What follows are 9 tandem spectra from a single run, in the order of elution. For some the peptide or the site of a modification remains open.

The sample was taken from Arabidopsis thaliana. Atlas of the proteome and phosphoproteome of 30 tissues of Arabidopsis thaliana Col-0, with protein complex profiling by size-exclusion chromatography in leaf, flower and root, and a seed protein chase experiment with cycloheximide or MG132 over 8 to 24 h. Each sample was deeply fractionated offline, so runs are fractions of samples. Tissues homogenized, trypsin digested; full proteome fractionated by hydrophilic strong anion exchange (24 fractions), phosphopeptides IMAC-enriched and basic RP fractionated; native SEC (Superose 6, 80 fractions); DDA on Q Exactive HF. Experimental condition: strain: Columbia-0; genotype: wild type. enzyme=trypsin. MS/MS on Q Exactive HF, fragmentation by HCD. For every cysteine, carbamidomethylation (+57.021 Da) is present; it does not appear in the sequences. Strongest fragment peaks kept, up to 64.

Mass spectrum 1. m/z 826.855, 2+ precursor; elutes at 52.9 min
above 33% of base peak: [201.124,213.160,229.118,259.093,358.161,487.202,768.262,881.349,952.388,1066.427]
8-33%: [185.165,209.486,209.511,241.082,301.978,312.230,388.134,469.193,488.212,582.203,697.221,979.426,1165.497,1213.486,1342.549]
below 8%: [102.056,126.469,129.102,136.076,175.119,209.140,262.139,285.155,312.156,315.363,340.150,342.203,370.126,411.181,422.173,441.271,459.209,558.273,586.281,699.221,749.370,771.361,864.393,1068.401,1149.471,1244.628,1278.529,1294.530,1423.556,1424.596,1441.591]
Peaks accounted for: 262.139: y2, 422.173: y3, 582.203: y4, 697.221: y5, 768.262: y6, 881.349: y7, 952.388: y8, 1066.427: y9, 1165.497: y10, 1294.530: y11, 1423.556: y12, 229.118: b2, 358.161: b3, 487.202: b4, 586.281: b5, 771.361: b7, 129.102: y1-H2O, 340.150: b3-H2O, 469.193: b4-H2O, 1213.486: b11-NH3, 201.124: a2, 459.209: a4, 558.273: a5, 241.082: internal EE-H2O, 259.093: internal EE, 285.155: internal VNA, 370.126: internal EEE-H2O, 388.134: internal EEE, 102.056: E immonium
Candidates, best first:
  VEEEVNALADCCDK at M+1	99%

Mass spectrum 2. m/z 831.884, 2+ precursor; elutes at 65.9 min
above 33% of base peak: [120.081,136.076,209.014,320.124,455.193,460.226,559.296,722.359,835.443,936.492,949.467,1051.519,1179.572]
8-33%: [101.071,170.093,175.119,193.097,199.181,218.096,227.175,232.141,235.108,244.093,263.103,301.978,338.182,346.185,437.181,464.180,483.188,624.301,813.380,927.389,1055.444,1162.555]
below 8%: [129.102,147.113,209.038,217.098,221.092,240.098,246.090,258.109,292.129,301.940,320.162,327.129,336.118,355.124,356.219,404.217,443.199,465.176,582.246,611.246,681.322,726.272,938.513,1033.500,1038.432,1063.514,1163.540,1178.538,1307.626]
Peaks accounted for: 175.119: y1, 232.141: y2, 346.185: y3, 460.226: y4, 559.296: y5, 722.359: y6, 835.443: y7, 936.492: y8, 1051.519: y9, 1179.572: y10, 263.103: b2, 320.124: b3, 483.188: b4, 611.246: b5, 726.272: b6, 443.199: y4-NH3, 1033.500: y9-H2O, 1162.555: y10-NH3, 465.176: b4-H2O, 235.108: a2, 292.129: a3, 455.193: a4, 193.097: internal GY-CO, 221.092: internal GY, 244.093: internal QD, 336.118: internal DGY, 464.180: internal DGYQ, 101.071: Q immonium, 120.081: F immonium, 136.076: Y immonium
Candidates, best first:
  FDGYQDTLYVNNGR at M+1	99%

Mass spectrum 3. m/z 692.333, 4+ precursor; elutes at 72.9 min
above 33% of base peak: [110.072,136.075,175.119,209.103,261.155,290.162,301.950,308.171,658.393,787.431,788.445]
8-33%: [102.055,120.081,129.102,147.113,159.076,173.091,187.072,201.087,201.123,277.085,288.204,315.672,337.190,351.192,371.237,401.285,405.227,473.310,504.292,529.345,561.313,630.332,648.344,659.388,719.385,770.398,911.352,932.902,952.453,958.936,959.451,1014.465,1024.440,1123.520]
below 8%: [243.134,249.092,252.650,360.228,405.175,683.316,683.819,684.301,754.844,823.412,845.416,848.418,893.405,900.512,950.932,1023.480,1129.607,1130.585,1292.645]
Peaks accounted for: 175.119: y1, 288.204: y2, 401.285: y3, 529.345: y4, 658.393: y5, 787.431: y6, 900.512: y7, 1292.645: y10, 958.936: y15++, 1023.480: y16++, 209.103: b2, 308.171: b3, 405.227: b4, 504.292: b5, 252.650: b5++, 561.313: b6, 648.344: b7, 719.385: b8, 848.418: b9, 932.902: b17++, 770.398: y6-NH3, 893.405: y14-NH3++, 1014.465: y16-H2O++, 290.162: b3-H2O, 630.332: b7-H2O, 315.672: b7-H2O++, 351.192: b8-H2O++, 159.076: internal SA, 173.091: internal AE-CO, 201.087: internal AE, 243.134: internal IE, 102.055: E immonium, 110.072: H immonium, 136.075: Y immonium
Candidates, best first:
  HAVPVGSAENNMQHYNDIEEQIIR at M+2	95%

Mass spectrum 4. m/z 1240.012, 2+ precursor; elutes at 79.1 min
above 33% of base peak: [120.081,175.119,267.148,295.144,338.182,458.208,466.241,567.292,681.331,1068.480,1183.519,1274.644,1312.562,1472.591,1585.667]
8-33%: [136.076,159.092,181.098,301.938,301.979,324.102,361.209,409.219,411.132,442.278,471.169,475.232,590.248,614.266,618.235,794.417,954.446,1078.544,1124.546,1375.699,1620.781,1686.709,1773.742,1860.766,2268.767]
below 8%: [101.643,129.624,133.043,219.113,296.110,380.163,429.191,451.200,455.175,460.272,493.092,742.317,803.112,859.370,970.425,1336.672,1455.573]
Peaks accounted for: 175.119: y1, 338.182: y2, 409.219: y3, 466.241: y4, 567.292: y5, 681.331: y6, 794.417: y7, 954.446: y8, 1068.480: y9, 1183.519: y10, 1312.562: y11, 1472.591: y12, 1585.667: y13, 1686.709: y14, 1773.742: y15, 1860.766: y16, 295.144: b2, 458.208: b3, 618.235: b4, 1455.573: y12-NH3, 267.148: a2, 324.102: internal YC, 411.132: internal YCS, 471.169: internal FYC, 120.081: F immonium, 133.043: C(cam) immonium, 136.076: Y immonium
Candidates, best first:
  FFYCSSTLCEDNCINTGAYR at M+1	99%

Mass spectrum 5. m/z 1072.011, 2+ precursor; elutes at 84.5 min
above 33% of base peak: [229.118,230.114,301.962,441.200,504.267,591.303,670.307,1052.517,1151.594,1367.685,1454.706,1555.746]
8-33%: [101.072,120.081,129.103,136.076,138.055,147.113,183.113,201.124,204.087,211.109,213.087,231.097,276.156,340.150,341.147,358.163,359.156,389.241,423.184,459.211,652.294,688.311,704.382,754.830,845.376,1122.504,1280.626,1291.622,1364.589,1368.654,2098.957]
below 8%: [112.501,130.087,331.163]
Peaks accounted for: 147.113: y1, 276.156: y2, 389.241: y3, 504.267: y4, 591.303: y5, 704.382: y6, 1052.517: y9, 1151.594: y10, 1280.626: y11, 1367.685: y12, 1454.706: y13, 1555.746: y14, 229.118: b2, 358.163: b3, 459.211: b4, 688.311: b6, 129.103: y1-H2O, 130.087: y1-NH3, 211.109: b2-H2O, 340.150: b3-H2O, 441.200: b4-H2O, 670.307: b6-H2O, 201.124: a2, 213.087: internal ET-H2O, 230.114: internal TQ, 231.097: internal ET, 331.163: internal TQT, 341.147: internal ETQ-H2O, 359.156: internal ETQ, 101.072: Q immonium, 120.081: F immonium
Candidates, best first:
  EVETQTSSEVNSFISN(deam)LEK at M+1	90%

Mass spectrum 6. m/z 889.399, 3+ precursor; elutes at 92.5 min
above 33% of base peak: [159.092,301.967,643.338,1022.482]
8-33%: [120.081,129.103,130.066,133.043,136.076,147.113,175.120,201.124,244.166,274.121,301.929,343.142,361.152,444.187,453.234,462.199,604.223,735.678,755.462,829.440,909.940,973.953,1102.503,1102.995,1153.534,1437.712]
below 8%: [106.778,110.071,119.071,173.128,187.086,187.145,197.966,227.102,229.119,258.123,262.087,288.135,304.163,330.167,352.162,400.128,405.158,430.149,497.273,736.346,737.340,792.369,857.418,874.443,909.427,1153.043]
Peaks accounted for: 175.120: y1, 304.163: y2, 643.338: y5, 829.440: y7, 909.427: y15++, 973.953: y16++, 1022.482: y17++, 1102.503: y18++, 1153.043: y19++, 361.152: b3, 462.199: b4, 343.142: b3-H2O, 444.187: b4-H2O, 604.223: b5-H2O, 173.128: internal LS-CO, 201.124: internal LS, 227.102: internal PE, 262.087: internal TC, 274.121: internal SW, 288.135: internal WT, 110.071: H immonium, 120.081: F immonium, 133.043: C(cam) immonium, 136.076: Y immonium, 159.092: W immonium, 1102.995: y18++ isotope
Candidates, best first:
  SSWTCPEGYCPHFNLSVPLEER at M+1	90%

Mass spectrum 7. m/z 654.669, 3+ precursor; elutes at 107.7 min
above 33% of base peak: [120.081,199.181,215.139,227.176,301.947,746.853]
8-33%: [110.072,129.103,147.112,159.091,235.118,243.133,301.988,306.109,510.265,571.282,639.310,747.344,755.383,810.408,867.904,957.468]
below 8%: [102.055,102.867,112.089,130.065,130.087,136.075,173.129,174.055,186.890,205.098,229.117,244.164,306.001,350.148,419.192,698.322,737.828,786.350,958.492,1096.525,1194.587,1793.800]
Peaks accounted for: 510.265: y4, 639.310: y5, 786.350: y6, 698.322: y11++, 746.853: y12++, 867.904: y14++, 227.176: b2, 1194.587: y10-CH4SO, 199.181: a2, 215.139: internal LE-CO, 229.117: internal DL, 235.118: internal PH, 243.133: internal LE, 350.148: internal PHD, 102.055: E immonium, 110.072: H immonium, 120.081: F immonium
Candidates, best first:
  LLLEPHDLMLM(ox)EFTSR at M+1	80%
  LLLEPHDLM(ox)LMEFTSR at M+1	10%
The site of the modification is ambiguous.

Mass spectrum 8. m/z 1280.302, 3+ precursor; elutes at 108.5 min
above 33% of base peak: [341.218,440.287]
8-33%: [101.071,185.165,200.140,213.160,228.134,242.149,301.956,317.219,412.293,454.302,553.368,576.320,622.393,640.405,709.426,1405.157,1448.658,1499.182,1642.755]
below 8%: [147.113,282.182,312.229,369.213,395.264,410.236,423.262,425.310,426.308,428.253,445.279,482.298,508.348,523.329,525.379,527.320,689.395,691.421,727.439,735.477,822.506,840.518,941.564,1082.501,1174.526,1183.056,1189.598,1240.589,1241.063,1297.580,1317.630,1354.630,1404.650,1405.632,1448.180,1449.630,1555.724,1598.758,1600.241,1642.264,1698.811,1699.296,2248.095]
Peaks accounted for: 147.113: y1, 317.219: y3, 445.279: y4, 576.320: y5, 689.395: y6, 1189.598: y10, 1317.630: y11, 1183.056: y21++, 1354.630: y24++, 1405.157: y25++, 1448.658: y26++, 1499.182: y27++, 1555.724: y28++, 1642.755: y30++, 1699.296: y31++, 213.160: b2, 341.218: b3, 440.287: b4, 553.368: b5, 640.405: b6, 727.439: b7, 840.518: b8, 941.564: b9, 428.253: y4-NH3, 1174.526: y21-NH3++, 423.262: b4-NH3, 622.393: b6-H2O, 709.426: b7-H2O, 822.506: b8-H2O, 185.165: a2, 412.293: a4, 525.379: a5, 200.140: internal QV-CO, 228.134: internal QV, 242.149: internal LQ, 454.302: internal LQVL, 101.071: Q immonium
Candidates, best first:
  VLQVLSSLTSTIDDSN(deam)VGTDKETDQEEQNIMQGLK at M+2	75%
  VLQVLSSLTSTIDDSNVGTDKETDQ(deam)EEQNIMQGLK at M+2	10%

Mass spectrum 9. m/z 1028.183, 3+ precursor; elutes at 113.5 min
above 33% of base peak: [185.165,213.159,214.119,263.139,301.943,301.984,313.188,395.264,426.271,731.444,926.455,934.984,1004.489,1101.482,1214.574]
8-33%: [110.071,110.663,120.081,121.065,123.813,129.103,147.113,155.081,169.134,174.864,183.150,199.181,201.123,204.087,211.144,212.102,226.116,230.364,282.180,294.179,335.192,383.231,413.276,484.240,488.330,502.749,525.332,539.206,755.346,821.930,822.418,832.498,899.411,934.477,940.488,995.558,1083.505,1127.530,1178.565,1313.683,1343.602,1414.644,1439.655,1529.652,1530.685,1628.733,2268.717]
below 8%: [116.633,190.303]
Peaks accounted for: 147.113: y1, 294.179: y2, 731.444: y7, 832.498: y8, 995.558: y9, 821.930: y15++, 934.477: y18++, 755.346: b7, 1101.482: b10, 1214.574: b11, 1439.655: b14, 129.103: y1-H2O, 212.102: internal PGG, 110.071: H immonium, 120.081: F immonium, 934.984: y18++ isotope
Candidates, best first:
  GHADNFICSVIPGAPFSSTQYTPGGLLFK at M+1	85%